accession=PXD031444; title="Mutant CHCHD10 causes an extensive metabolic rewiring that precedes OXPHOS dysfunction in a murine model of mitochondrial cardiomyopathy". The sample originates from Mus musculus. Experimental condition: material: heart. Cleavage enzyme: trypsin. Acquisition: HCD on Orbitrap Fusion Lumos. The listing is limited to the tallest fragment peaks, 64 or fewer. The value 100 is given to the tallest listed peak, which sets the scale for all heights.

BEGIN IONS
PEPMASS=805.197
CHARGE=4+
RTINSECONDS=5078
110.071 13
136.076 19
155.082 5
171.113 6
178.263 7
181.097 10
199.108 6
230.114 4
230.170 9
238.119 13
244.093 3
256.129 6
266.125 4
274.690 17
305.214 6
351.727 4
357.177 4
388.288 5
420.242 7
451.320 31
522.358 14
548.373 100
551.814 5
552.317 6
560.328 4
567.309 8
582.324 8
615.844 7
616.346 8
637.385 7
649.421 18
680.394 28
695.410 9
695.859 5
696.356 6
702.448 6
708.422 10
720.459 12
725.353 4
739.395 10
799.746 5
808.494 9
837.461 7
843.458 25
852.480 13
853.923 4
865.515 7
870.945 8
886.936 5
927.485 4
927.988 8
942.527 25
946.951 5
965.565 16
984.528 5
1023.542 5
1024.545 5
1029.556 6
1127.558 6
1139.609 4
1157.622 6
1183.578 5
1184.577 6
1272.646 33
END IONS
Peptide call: DFIYVSQDPK[TMTpro]DQLLLGPTYATPK[TMTpro]
Conf.: 90%
Modified residues: a TMTpro tag on K10 and a TMTpro tag on K23 | Formula: C137[13C]14H235N29[15N]4O43 | Bond coverage: 7 of 22 | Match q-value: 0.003 | Protein match: Trifunctional enzyme subunit beta, mitochondrial (Hadhb, Q99JY0) | Species: Mus musculus | Order taken from the database: D1-S6, Q7-Q12, L14-Y19
Peak labels: 451.32: y1 | 548.37: y2 | 274.69: y2^2 | 649.42: y3 | 720.46: y4 | 725.35: b6 | 870.95: b12^2 | 927.49: b13^2 | 702.45: y4-H2O | 351.73: y4-H2O^2 | 865.52: y5-H2O | 852.48: y13-NH3^2 | 238.12: int. GPT-H2O | 256.13: int. GPT | 357.18: int. DQL | 136.08: imm(Y) | 305.21: whole tag | 927.99: b13^2+i